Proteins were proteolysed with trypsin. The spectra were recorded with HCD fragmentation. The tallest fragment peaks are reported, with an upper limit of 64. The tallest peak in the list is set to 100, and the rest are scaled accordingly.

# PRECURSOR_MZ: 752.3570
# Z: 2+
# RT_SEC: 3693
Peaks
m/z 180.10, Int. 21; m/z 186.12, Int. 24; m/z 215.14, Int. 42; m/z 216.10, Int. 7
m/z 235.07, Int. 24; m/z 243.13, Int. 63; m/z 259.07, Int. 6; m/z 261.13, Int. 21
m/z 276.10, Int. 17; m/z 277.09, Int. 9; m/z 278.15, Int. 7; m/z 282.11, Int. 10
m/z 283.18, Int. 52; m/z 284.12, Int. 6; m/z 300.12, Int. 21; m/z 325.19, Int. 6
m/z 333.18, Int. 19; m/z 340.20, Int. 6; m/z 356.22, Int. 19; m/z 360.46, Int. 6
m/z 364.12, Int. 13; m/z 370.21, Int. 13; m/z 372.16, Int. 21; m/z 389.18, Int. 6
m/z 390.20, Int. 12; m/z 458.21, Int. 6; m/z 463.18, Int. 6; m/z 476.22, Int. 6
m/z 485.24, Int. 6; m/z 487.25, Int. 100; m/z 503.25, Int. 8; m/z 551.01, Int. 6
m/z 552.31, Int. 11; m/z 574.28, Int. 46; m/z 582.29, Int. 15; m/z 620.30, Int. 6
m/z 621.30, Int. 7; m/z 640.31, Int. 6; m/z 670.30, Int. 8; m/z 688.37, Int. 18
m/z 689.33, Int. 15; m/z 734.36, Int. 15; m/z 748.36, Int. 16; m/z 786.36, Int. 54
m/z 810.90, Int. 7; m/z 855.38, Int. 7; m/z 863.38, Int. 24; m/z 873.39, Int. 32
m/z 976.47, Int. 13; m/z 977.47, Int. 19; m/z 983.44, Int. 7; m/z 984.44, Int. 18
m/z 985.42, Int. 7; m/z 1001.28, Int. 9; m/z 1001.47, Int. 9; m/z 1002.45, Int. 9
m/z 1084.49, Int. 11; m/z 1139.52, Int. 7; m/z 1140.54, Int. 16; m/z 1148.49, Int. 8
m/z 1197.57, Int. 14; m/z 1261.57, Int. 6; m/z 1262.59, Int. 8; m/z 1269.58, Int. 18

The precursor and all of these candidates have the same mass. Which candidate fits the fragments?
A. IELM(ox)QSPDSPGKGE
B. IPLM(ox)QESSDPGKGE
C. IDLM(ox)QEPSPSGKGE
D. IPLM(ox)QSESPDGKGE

Answer: A
Matching the b and y ions to the spectrum gives 11 for A, 3 for B, 3 for C and 2 for D.

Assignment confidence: 99%
Assignments:
- 186.12: internal GK
- 215.14: a2
- 216.10: internal QS
- 243.13: b2
- 261.13: internal LM(ox)
- 276.10: internal M(ox)Q
- 282.11: internal SPD-H2O
- 283.18: internal PGK
- 300.12: internal SPD
- 333.18: y3
- 340.20: internal PGKG
- 356.22: b3
- 370.21: internal SPGK
- 389.18: internal LM(ox)Q
- 390.20: y4
- 476.22: internal LM(ox)QS
- 485.24: b4-H2O
- 487.25: y5
- 503.25: b4
- 574.28: y6
- 582.29: internal PDSPGK
- 786.36: y8
- 855.38: y9-H2O
- 873.39: y9
- 983.44: y10-H2O
- 1084.49: y11-CH4SO
- 1148.49: y11
- 1197.57: y12-CH4SO
- 1261.57: y12
Likely also present: SM(ox)EYIDQTTNER, 2+, precursor 751.82. Ions: b2 235.07, b3 364.12, y5 620.30, y6 748.36, y7 863.38, y8 976.47